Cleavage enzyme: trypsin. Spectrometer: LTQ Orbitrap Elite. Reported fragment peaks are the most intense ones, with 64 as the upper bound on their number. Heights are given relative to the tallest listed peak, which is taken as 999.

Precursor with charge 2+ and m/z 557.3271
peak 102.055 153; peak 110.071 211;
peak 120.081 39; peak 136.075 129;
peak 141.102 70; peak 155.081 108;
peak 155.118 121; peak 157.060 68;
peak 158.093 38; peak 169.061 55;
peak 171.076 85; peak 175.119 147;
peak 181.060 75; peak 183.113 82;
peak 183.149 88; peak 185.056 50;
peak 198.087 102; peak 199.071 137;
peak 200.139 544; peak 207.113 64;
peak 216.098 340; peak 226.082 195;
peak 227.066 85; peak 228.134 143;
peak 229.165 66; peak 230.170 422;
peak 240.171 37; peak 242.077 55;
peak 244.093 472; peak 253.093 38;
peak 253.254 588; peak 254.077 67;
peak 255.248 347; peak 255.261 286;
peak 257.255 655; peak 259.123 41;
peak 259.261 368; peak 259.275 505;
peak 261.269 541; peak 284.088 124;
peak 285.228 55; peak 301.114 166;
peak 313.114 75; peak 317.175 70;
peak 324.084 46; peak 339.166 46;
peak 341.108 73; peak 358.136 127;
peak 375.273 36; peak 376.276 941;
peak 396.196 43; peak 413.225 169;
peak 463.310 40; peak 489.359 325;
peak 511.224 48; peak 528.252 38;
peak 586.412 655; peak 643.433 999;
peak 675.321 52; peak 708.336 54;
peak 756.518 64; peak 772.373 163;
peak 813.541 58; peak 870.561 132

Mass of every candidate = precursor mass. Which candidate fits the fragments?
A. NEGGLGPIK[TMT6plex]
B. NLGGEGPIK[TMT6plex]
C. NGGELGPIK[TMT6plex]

The answer is A. Count of matched b and y ions: 10 for A, 5 for B and 6 for C.

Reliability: 99%
Assignments: 376.276: y1, 489.359: y2, 586.412: y3, 643.433: y4, 756.518: y5, 813.541: y6, 870.561: y7, 244.093: b2, 301.114: b3, 358.136: b4, 226.082: b2-H2O, 227.066: b2-NH3, 284.088: b3-NH3, 341.108: b4-NH3, 216.098: a2, 228.134: internal GGL, 102.055: Imm-E, 230.170: whole tag